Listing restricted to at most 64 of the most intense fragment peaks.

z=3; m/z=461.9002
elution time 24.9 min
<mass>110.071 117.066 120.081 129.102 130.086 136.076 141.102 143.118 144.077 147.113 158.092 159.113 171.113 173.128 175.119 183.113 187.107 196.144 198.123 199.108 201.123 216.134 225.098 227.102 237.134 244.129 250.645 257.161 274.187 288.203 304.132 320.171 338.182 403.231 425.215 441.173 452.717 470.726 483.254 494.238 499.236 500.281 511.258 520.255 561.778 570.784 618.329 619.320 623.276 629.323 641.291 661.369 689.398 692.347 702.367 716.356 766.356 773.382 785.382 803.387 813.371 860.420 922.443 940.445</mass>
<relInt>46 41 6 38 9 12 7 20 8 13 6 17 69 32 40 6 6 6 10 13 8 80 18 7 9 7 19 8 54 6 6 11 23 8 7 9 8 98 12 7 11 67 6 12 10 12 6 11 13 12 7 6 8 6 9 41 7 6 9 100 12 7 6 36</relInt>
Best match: GSVTVHSSEPEVR
Reliability: 99%
Modified residues: none
Elemental formula: C57H94N18O22
Monoisotopic mass: 1382.6790 Da
Precursor mass error: -0.2 ppm
Matched intensity: 72%
Backbone bonds with an ion: 9 of 12
Organism: Homo sapiens
Neutral mass: 1382.679 Da
Residues the ladder does not order: G1-V3, T4-V5
Fragment assignments:
m/z 110.071: imm H
m/z 117.066: a2
m/z 158.092: y1-NH3
m/z 159.113: int. SV-CO
m/z 173.128: int. VT-CO
m/z 175.119: y1
m/z 183.113: int. VT-H2O
m/z 187.107: int. SV
m/z 199.108: int. EP-CO
m/z 201.123: int. VT
m/z 216.134: a3
m/z 225.098: int. HS
m/z 227.102: int. EP
m/z 237.134: int. VH
m/z 244.129: b3
m/z 250.645: y4²⁺
m/z 257.161: y2-NH3
m/z 274.187: y2
m/z 320.171: int. TVH-H2O
m/z 338.182: int. TVH
m/z 403.231: y3
m/z 425.215: int. TVHS
m/z 441.173: int. HSSE
m/z 470.726: y8²⁺
m/z 483.254: y4-NH3
m/z 500.281: y4
m/z 511.258: y9-H2O²⁺
m/z 561.778: y10-H2O²⁺
m/z 570.784: y10²⁺
m/z 629.323: y5
m/z 692.347: prec²⁺
m/z 716.356: y6
m/z 785.382: y7-H2O
m/z 803.387: y7
m/z 922.443: y8-H2O
m/z 940.445: y8

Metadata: Sample from Homo sapiens. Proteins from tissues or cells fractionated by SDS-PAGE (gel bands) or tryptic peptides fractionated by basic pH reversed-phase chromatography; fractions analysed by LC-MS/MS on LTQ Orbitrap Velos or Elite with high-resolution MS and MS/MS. Sample details: clinical group: histologically normal; time: adult; material: platelets; extract: SDS-PAGE gel protein fractionation; method: gel fractionation, LTQ Orbitrap Elite; fraction: 15. Frag. method: HCD.